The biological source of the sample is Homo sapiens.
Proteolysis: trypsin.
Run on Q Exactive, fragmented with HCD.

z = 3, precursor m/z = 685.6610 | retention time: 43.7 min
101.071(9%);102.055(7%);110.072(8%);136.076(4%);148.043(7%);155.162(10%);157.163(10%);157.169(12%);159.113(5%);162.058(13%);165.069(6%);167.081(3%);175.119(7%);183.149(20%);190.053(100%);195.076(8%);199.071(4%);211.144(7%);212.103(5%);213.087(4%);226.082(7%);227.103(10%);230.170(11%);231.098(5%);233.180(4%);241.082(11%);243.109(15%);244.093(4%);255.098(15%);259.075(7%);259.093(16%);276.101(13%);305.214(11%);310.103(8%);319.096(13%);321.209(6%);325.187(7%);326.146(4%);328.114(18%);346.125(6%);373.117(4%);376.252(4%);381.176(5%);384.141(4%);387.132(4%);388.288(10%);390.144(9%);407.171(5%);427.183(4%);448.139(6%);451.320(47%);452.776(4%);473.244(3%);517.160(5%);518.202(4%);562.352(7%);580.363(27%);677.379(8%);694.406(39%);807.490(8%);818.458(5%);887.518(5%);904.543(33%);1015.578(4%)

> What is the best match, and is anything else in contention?
(+42.01)-M(+15.99)EESVNQM(+15.99)QPLNEK(+304.21) (prob. 99%)

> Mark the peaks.
101.071 (immonium Q) | 102.055 (immonium E) | 162.058 (a1) | 183.149 (internal-PL-CO) | 190.053 (b1) | 211.144 (internal-PL) | 226.082 (internal-NE-H2O) | 231.098 (internal-EE-CO) | 241.082 (internal-EE-H2O) | 243.109 (internal-NQ) | 244.093 (internal-NE) | 255.098 (b2-CH4SO) | 259.093 (internal-EE) | 276.101 (internal-QM(+15.99)) | 305.214 (whole tag) | 319.096 (b2) | 325.187 (internal-PLN) | 328.114 (internal-EES-H2O) | 346.125 (internal-EES) | 384.141 (b3-CH4SO) | 390.144 (internal-NQM(+15.99)) | 448.139 (b3) | 451.320 (y1) | 452.776 (y5^2) | 517.160 (b4-H2O) | 518.202 (internal-NQM(+15.99)Q) | 562.352 (y2-H2O) | 580.363 (y2) | 677.379 (y3-NH3) | 694.406 (y3) | 807.490 (y4) | 887.518 (y5-NH3) | 904.543 (y5) | 1015.578 (y6-NH3)

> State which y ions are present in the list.
y1, y2, y3, y4 and y5.

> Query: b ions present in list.
b1, b2 and b3.

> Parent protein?
RNA-binding protein RO60 (RO60, P10155), residues 1 to 14.